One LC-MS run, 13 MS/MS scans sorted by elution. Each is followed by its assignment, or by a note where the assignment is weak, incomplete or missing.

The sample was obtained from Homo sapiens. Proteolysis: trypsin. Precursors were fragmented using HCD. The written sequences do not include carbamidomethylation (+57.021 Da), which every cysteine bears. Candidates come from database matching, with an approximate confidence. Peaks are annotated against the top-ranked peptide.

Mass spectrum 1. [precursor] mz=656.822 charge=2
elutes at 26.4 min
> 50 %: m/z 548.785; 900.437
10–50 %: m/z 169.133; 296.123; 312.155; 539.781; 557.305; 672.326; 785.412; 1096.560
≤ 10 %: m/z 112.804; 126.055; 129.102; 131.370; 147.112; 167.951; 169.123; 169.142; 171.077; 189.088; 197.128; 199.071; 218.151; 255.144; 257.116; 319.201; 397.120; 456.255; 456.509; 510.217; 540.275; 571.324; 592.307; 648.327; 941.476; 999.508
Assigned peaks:
147.112: y1 +K
218.151: y2 +A
319.201: y3 +T
456.255: y4 +H
557.305: y5 +T
672.326: y6 +D
785.412: y7 +I
900.437: y8 +D
999.508: y9 +V
1096.560: y10 +P
548.785: y10++
592.307: y11++ +S
129.102: y1-H2O
540.275: y5-NH3
539.781: y10-H2O++
199.071: b2-H2O
296.123: b3-H2O
510.217: b5-H2O
189.088: a2
169.133: PV-CO internal
197.128: PV internal
312.155: PVD internal
Interpretation: Q[Deamidated]SPVDIDTHTAK
Match probability: 0.99
Could also be: none
Elemental formula: C55H89N15O22 | Matched intensity: 89%

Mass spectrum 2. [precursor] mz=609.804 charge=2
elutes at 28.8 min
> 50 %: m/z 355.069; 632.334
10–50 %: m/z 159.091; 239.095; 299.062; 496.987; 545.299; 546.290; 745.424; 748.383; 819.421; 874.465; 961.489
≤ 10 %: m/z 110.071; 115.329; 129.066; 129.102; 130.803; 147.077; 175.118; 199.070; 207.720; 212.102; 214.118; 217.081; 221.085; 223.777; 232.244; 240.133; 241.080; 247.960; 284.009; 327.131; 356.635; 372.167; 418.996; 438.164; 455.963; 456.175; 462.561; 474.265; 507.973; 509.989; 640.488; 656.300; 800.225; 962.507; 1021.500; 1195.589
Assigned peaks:
175.118: y1 +R
474.265: y4 +AVE
545.299: y5 +A
632.334: y6 +S
745.424: y7 +I
874.465: y8 +E
961.489: y9 +S
241.080: b2-NH3
327.131: b3-H2O
456.175: b4-H2O
Interpretation: QQ[Deamidated]SEISAAVER
Match probability: 0.70
Could also be: Q[Deamidated]QSEISAAVER [0.15]

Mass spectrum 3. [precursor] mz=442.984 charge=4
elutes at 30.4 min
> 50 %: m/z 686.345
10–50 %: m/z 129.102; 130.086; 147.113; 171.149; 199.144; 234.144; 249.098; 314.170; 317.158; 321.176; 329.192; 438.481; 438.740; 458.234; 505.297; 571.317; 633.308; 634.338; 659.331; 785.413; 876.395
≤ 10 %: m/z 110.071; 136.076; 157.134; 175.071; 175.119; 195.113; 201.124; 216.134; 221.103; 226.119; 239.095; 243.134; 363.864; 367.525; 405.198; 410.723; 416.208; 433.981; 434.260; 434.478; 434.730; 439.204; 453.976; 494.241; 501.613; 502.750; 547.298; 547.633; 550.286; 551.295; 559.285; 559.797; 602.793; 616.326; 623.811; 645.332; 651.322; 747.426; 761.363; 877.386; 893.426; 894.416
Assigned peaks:
147.113: y1 +K
234.144: y2 +S
321.176: y3 +S
434.260: y4 +L
505.297: y5 +A
634.338: y6 +E
747.426: y7 +I
559.797: y10++ +QDK
501.613: y13+++ +RLD
547.298: y14+++ +H
410.723: y14++++
651.322: b5
894.416: b7 +QD
129.102: y1-H2O
130.086: y1-NH3
216.134: y2-H2O
616.326: y6-H2O
551.295: y10-NH3++
249.098: b2-H2O
405.198: b3-H2O
633.308: b5-H2O
317.158: b5-H2O++
761.363: b6-H2O
876.395: b7-H2O
877.386: b7-NH3
502.750: b8-H2O++
559.285: b9-H2O++
623.811: b10-H2O++
659.331: b11-H2O++
438.481: parent-H2O++++
175.071: SS internal
201.124: LS internal
243.134: IE internal
314.170: IEA internal
110.071: Imm-H
547.633: y14+++ iso1
Interpretation: Q[Deamidated]HRLDQDKIEALSSK
Match probability: 0.95
Could also be: none
Elemental formula: C74H125N23O27 | Matched intensity: 53%

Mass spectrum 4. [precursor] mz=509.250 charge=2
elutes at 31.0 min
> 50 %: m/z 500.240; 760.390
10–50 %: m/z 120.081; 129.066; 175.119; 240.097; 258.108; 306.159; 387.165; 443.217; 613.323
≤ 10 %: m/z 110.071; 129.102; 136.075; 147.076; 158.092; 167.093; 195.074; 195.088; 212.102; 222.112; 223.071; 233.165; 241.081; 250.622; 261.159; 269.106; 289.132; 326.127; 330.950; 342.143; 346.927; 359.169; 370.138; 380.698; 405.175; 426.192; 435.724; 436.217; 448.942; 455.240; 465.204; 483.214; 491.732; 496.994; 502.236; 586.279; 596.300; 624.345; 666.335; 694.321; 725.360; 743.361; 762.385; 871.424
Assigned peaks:
175.119: y1 +R
306.159: y2 +M
443.217: y3 +H
500.240: y4 +G
250.622: y4++
613.323: y5 +L
760.390: y6 +F
380.698: y6++
258.108: b2 +Q[Deamidated]Q
405.175: b3 +F
158.092: y1-NH3
289.132: y2-NH3
426.192: y3-NH3
483.214: y4-NH3
596.300: y5-NH3
743.361: y6-NH3
871.424: y7-NH3
436.217: y7-NH3++
240.097: b2-H2O
241.081: b2-NH3
387.165: b3-H2O
167.093: GH-CO internal
195.088: GH internal
233.165: FL-CO internal
261.159: FL internal
269.106: HM internal
326.127: GHM internal
455.240: FLGH internal
110.071: Imm-H
120.081: Imm-F
Interpretation: Q[Deamidated]QFLGHMR
Match probability: 0.90
Could also be: QQ[Deamidated]FLGHMR [0.10]
Elemental formula: C44H68N14O12S | Matched intensity: 81%

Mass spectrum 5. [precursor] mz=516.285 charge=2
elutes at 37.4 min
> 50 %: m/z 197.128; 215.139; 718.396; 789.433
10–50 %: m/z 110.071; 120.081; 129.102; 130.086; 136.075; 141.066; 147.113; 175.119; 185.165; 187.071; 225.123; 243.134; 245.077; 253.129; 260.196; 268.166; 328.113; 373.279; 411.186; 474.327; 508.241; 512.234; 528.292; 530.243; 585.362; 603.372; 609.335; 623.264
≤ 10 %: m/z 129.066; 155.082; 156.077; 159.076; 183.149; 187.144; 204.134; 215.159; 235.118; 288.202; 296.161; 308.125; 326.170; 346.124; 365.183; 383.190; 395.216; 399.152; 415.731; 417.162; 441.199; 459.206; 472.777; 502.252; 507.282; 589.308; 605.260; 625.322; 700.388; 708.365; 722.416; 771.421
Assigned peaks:
147.113: y1 +K
260.196: y2 +L
373.279: y3 +L
474.327: y4 +T
603.372: y5 +E
718.396: y6 +D
789.433: y7 +A
395.216: y7++
243.134: b2 +Q[Deamidated]L
129.102: y1-H2O
130.086: y1-NH3
585.362: y5-H2O
700.388: y6-H2O
771.421: y7-H2O
225.123: b2-H2O
296.161: b3-H2O
411.186: b4-H2O
215.139: a2
507.282: parent-H2O++
159.076: AD-CO internal
187.071: AD internal
245.077: DE internal
328.113: DET-H2O internal
346.124: DET internal
417.162: ADET internal
459.206: DETL internal
Interpretation: Q[Deamidated]LADETLLK
Match probability: 0.99
Could also be: none
Elemental formula: C45H78N10O17 | Matched intensity: 61%

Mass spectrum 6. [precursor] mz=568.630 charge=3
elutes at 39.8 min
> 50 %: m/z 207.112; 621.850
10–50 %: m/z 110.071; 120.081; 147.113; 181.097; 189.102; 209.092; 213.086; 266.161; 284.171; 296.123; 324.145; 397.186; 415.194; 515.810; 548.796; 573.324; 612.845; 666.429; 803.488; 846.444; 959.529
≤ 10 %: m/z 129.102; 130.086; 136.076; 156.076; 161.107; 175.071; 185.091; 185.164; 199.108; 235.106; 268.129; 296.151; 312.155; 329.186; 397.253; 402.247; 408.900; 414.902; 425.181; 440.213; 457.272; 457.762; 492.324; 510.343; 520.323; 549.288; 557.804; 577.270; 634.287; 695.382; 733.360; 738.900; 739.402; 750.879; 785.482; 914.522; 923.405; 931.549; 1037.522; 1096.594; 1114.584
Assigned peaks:
147.113: y1 +K
284.171: y2 +H
397.253: y3 +I
510.343: y4 +L
666.429: y6 +GV
803.488: y7 +H
402.247: y7++
931.549: y8 +Q
515.810: y9++ +V
573.324: y10++ +D
621.850: y11++ +P
695.382: y12++ +F
738.900: y13++ +S
129.102: y1-H2O
130.086: y1-NH3
266.161: y2-H2O
914.522: y8-NH3
457.762: y8-NH3++
612.845: y11-H2O++
209.092: b2-H2O
296.123: b3-H2O
199.108: a2
185.091: PS internal
207.112: SF-CO internal
213.086: PD internal
235.106: SF internal
312.155: PDV internal
440.213: PDVQ internal
577.270: PDVQH internal
110.071: Imm-H
120.081: Imm-F
739.402: y13++ iso1
Interpretation: EPSFPDVQHGVLIHK with an M+1 precursor
Match probability: 0.90
Could also be: none
Elemental formula: C78H119N21O22 | Matched intensity: 69%

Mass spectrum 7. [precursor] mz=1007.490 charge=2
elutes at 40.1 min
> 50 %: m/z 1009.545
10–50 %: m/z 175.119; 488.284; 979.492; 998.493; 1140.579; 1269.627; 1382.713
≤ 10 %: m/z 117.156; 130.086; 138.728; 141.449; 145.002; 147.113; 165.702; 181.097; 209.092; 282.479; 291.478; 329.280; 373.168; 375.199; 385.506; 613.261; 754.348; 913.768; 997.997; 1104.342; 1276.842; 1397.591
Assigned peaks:
175.119: y1 +R
375.199: y3 +AE
488.284: y4 +L
1009.545: y9
1140.579: y10 +M
1269.627: y11 +E
1382.713: y12 +L
373.168: b4
613.261: b7-H2O
754.348: b15-H2O++
Interpretation: VSGENGSLEMPSSHILAER with an M+1 precursor
Match probability: 0.90
Could also be: none
Elemental formula: C83H137N25O31S | Matched intensity: 65%

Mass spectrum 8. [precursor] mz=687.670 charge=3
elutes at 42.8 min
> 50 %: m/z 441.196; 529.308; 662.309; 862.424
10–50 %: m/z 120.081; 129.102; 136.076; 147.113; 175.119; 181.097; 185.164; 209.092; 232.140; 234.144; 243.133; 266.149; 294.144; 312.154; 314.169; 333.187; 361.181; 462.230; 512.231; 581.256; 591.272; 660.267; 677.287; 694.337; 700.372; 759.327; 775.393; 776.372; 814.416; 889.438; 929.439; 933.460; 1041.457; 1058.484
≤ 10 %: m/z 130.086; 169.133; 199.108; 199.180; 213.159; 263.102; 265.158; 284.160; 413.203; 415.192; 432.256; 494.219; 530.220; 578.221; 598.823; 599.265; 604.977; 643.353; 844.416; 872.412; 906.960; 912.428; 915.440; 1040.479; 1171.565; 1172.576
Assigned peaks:
175.119: y1 +R
333.187: y3 +GT
432.256: y4 +V
529.308: y5 +P
265.158: y5++
643.353: y6 +N
700.372: y7 +G
814.416: y8 +N
929.439: y9 +D
1058.484: y10 +E
1171.565: y11 +I
263.102: b2 +FD
578.221: b5 +SNN
677.287: b6 +V
889.438: b8 +VL
1040.479: y10-H2O
1041.457: y10-NH3
660.267: b6-NH3
759.327: b7-NH3
872.412: b8-NH3
415.192: SNNV internal
120.081: Imm-F
1172.576: y11 iso1
Interpretation: FDSNNVVLIEDNGNPVGTR with an M+1 precursor
Match probability: 0.90
Could also be: none
Elemental formula: C87H138N26O32 | Matched intensity: 31%

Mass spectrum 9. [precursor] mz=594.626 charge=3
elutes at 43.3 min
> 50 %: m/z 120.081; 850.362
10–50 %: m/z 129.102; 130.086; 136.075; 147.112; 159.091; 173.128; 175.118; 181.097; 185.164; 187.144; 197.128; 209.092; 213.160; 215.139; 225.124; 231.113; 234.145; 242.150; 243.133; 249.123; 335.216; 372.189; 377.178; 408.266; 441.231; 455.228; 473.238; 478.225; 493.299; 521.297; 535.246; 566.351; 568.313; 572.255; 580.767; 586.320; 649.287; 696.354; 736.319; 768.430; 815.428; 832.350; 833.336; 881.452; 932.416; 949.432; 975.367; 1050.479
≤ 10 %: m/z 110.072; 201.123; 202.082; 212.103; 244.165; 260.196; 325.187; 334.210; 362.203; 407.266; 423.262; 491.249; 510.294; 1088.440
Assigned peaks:
175.118: y1 +R
377.178: y3 +SD
478.225: y4 +T
535.246: y5 +G
649.287: y6 +N
736.319: y7 +S
850.362: y8 +N
949.432: y9 +V
1050.479: y10 +T
243.133: b2 +Q[Deamidated]L
491.249: b4 +FT
832.350: y8-H2O
833.336: y8-NH3
580.767: y11-H2O++
225.124: b2-H2O
372.189: b3-H2O
473.238: b4-H2O
586.320: b5-H2O
815.428: b7-H2O
215.139: a2
362.203: a3
173.128: TV-CO internal
201.123: TV internal
202.082: NS internal
231.113: FT-H2O internal
242.150: LQ internal
249.123: FT internal
120.081: Imm-F
Interpretation: Q[Deamidated]LFTLQTVNSNGTSDR
Match probability: 0.99
Could also be: none
Elemental formula: C74H120N22O29 | Matched intensity: 53%

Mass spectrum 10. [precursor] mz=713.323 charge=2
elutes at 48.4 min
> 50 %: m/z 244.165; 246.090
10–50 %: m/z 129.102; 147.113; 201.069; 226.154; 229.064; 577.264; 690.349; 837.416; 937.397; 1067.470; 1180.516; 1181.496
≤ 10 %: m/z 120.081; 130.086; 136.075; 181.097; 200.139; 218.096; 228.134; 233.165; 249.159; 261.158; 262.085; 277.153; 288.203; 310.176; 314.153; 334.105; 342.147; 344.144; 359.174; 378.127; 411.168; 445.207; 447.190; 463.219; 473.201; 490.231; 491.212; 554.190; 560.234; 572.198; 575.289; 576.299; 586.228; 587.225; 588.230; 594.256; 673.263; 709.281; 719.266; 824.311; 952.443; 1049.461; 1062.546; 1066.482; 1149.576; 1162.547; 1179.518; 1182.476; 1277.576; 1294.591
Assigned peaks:
147.113: y1 +K
244.165: y2 +P
490.231: y4 +MD
577.264: y5 +S
690.349: y6 +I
837.416: y7 +F
952.443: y8 +D
1294.591: y11 +NLN[Deamidated]
246.090: b2 +MN
359.174: b3 +L
1182.476: b10
129.102: y1-H2O
130.086: y1-NH3
226.154: y2-H2O
473.201: y4-NH3
560.234: y5-NH3
1162.547: y10-H2O
1277.576: y11-NH3
229.064: b2-NH3
342.147: b3-NH3
572.198: b5-NH3
719.266: b6-NH3
218.096: a2
200.139: NL-CO internal
228.134: NL internal
233.165: FI-CO internal
261.158: FI internal
334.105: SMD internal
344.144: LN[Deamidated]D internal
378.127: N[Deamidated]DF internal
447.190: ISMD internal
463.219: DFIS internal
491.212: LN[Deamidated]DF internal
120.081: Imm-F
Interpretation: MNLN[Deamidated]DFISMDPK
Match probability: 0.99
Could also be: none
Elemental formula: C61H96N14O21S2 | Matched intensity: 66%

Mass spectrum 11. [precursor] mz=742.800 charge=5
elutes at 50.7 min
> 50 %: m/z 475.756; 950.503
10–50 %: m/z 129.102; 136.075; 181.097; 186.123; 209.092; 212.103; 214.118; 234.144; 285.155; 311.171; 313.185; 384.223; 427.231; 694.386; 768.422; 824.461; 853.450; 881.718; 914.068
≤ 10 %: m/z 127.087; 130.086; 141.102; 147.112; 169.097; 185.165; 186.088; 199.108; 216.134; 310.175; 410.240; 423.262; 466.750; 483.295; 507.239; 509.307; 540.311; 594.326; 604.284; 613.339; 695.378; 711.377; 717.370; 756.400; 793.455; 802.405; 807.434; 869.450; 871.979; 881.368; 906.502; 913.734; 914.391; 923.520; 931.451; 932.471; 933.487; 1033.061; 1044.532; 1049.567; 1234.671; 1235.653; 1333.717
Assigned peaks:
147.112: y1 +K
234.144: y2 +S
756.400: y7
853.450: y8 +P
285.155: y8+++
950.503: y9 +P
475.756: y9++
1049.567: y10 +V
1333.717: y13 +VGQ
871.979: y17++
214.118: b2 +NV
313.185: b3 +V
427.231: b4 +N
540.311: b5 +L
711.377: b7 +GN
824.461: b8 +L
923.520: b9 +V
129.102: y1-H2O
130.086: y1-NH3
216.134: y2-H2O
466.750: y9-H2O++
807.434: b8-NH3
906.502: b9-NH3
1235.653: b12-NH3
186.123: a2
141.102: PA-CO internal
169.097: PA internal
181.097: TP-H2O internal
186.088: GQ internal
199.108: TP internal
212.103: PN internal
311.171: PNV internal
384.223: VNLG internal
410.240: PNVV internal
509.307: PNVVV internal
604.284: PPGTNH internal
136.075: Imm-Y
Interpretation: NVVNLGNLVIESKPAPGYTPNVVVGQVPPGTNHISK with an M+1 precursor
Match probability: 0.65
Could also be: NVVNLGNLVIESKPAPGYTPN[Deamidated]VVVGQVPPGTNHISK [0.20]

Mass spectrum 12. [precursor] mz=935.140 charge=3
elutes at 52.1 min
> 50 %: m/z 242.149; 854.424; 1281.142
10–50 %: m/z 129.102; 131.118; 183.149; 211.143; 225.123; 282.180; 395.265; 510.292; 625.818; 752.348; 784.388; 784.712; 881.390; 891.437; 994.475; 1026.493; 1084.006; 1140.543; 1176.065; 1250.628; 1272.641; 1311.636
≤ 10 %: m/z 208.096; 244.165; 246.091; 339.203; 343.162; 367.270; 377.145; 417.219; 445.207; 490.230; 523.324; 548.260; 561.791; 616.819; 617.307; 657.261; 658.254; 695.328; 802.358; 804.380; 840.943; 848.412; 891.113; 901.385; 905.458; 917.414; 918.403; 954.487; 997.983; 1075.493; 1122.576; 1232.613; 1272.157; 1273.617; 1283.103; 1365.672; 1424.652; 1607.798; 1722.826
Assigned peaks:
417.219: y3 +NQR
548.260: y4 +M
695.328: y5 +F
752.348: y6 +G
881.390: y7 +E
994.475: y8 +L
1122.576: y9 +K
561.791: y9++
1250.628: y10 +Q
625.818: y10++
1365.672: y11 +D
1607.798: y13 +EI
1722.826: y14 +D
997.983: y17++ +GSK
1026.493: y18++ +G
1084.006: y19++ +D
1140.543: y20++ +I
1176.065: y21++ +A
1232.613: y22++ +L
1281.142: y23++ +P
854.424: y23+++
242.149: b2 +IQ
339.203: b3 +P
523.324: b5 +LA
616.819: y10-H2O++
617.307: y10-NH3++
1075.493: y19-NH3++
225.123: b2-NH3
183.149: PL-CO internal
211.143: PL internal
246.091: MN internal
282.180: PLA internal
343.162: IDGG internal
395.265: PLAI internal
510.292: PLAID internal
Interpretation: IQPLAIDGGSKDEIDQKLEGFMNQR with an M+1 precursor
Match probability: 0.90
Could also be: none
Elemental formula: C120H196N34O41S | Matched intensity: 73%

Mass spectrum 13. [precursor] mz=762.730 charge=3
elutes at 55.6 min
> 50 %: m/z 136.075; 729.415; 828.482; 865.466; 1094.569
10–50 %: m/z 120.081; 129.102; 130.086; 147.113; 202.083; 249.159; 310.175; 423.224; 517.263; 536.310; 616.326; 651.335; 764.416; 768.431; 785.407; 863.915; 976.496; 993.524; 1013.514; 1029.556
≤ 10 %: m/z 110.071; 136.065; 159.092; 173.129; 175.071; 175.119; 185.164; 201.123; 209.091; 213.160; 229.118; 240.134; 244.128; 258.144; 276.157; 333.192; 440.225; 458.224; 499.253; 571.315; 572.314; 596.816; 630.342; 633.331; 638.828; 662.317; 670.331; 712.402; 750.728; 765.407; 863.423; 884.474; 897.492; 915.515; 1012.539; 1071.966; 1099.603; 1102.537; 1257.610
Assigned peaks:
147.113: y1 +K
276.157: y2 +E
423.224: y3 +F
536.310: y4 +L
651.335: y5 +D
764.416: y6 +L
865.466: y7 +T
993.524: y8 +Q
1094.569: y9 +T
175.071: b2 +SS
517.263: b5 +DKV
616.326: b6 +V
729.415: b7 +L
828.482: b8 +V
915.515: b9 +S
1029.556: b10 +N
596.816: b11++ +Y
129.102: y1-H2O
130.086: y1-NH3
258.144: y2-H2O
633.331: y5-H2O
976.496: y8-NH3
499.253: b5-H2O
897.492: b9-H2O
1012.539: b10-NH3
638.828: b12-NH3++
185.164: VL-CO internal
201.123: LD-CO internal
202.083: SN internal
213.160: VL internal
229.118: LD internal
244.128: DK internal
458.224: QTLD internal
120.081: Imm-F
136.075: Imm-Y
Interpretation: SSDKVVLVSNYTQTLDLFEK
Match probability: 0.99
Could also be: none
Elemental formula: C102H164N24O35 | Matched intensity: 77%